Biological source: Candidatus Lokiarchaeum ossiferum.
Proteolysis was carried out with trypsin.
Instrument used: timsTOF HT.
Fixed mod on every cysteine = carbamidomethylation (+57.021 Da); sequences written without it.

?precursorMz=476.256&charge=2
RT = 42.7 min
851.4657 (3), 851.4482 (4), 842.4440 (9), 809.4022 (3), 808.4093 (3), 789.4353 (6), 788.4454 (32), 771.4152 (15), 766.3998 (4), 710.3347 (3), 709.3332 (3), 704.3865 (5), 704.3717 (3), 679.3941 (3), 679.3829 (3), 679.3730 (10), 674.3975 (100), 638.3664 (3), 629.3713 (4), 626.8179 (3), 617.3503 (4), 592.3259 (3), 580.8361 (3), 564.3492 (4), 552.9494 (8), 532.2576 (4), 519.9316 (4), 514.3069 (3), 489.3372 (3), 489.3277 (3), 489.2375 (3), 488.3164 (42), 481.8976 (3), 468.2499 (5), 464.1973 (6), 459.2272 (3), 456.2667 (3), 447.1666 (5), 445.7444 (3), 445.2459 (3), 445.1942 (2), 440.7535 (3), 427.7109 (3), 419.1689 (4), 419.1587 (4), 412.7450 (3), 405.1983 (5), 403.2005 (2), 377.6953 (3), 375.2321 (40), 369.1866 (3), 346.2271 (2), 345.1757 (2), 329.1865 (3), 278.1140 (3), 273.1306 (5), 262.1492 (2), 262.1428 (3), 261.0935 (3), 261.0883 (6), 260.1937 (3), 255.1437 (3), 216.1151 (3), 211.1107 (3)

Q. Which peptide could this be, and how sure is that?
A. YNWLISR
Probability: 99%

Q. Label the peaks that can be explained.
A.
262.1492 → y2
375.2321 → y3
488.3164 → y4
674.3975 → y5
788.4454 → y6
278.1140 → b2
464.1973 → b3
329.1865 → y5-NH3^2+
771.4152 → y6-NH3
261.0883 → b2-NH3
447.1666 → b3-NH3

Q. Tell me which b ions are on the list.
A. b2 and b3.

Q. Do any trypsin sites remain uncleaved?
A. Count: 0.

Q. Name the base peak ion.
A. For m/z 674.3975, the assignment is y5: the last 5 residues (WLISR), charge 1+.

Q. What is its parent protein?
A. PhzF family phenazine biosynthesis protein (NEF87_003860, A0ABY6HVL9), residues 198 to 204.